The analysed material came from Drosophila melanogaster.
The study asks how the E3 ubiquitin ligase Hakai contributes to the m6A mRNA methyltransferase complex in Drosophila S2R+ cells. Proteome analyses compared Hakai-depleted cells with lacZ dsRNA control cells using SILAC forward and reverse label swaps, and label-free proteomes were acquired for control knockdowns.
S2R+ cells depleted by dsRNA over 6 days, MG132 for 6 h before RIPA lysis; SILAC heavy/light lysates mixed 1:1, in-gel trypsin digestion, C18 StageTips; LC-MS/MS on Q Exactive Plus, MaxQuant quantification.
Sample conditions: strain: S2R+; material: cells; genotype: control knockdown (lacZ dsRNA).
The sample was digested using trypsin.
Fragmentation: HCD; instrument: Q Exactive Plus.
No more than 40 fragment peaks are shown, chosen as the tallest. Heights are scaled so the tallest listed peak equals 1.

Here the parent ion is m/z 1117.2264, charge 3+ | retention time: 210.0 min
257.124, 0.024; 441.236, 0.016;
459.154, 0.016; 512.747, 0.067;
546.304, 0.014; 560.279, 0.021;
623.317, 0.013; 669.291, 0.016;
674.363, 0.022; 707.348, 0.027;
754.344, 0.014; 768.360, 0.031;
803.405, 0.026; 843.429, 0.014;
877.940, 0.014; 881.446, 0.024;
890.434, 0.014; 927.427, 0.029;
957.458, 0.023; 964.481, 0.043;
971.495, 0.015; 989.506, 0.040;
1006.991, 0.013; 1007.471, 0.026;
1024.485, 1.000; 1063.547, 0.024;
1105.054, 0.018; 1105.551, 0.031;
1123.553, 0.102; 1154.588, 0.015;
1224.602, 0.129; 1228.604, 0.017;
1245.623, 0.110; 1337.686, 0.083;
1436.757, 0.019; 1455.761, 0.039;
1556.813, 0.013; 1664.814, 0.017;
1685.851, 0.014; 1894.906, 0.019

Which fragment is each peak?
[(560.28, "y5"), (707.35, "y6 +F"), (927.43, "y8 +GY"), (1024.49, "y9 +P"), (512.75, "y9^2"), (1123.55, "y10 +V"), (1224.60, "y11 +T"), (1337.69, "y12 +L"), (1436.76, "y13 +V"), (1664.81, "y14 +C(nem)"), (1894.91, "y16 +TE"), (546.30, "b5"), (674.36, "b6 +Q"), (803.41, "b7 +E"), (890.43, "b8 +S"), (989.51, "b9 +V"), (1245.62, "b11 +QQ"), (623.32, "b11^2"), (1455.76, "b13 +PI"), (1556.81, "b14 +T"), (1685.85, "b15 +E"), (843.43, "b15^2"), (957.46, "b16^2 +C(nem)"), (1006.99, "b17^2 +V"), (1105.55, "y10-H2O"), (971.50, "b9-H2O"), (1228.60, "b11-NH3"), (1105.05, "b19-H2O^2"), (1154.59, "b20-H2O^2"), (257.12, "internal QQ"), (441.24, "internal PITE"), (459.15, "internal TEC(nem)"), (669.29, "internal PITEC(nem)"), (768.36, "internal PITEC(nem)V")]

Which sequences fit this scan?
  AKQFAQESVQQPITEC(nem)VLTVPGYFGQAER (99%)

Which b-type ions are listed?
b5, b6, b7, b8, b9, b11, b13, b14, b15, b16 and b17.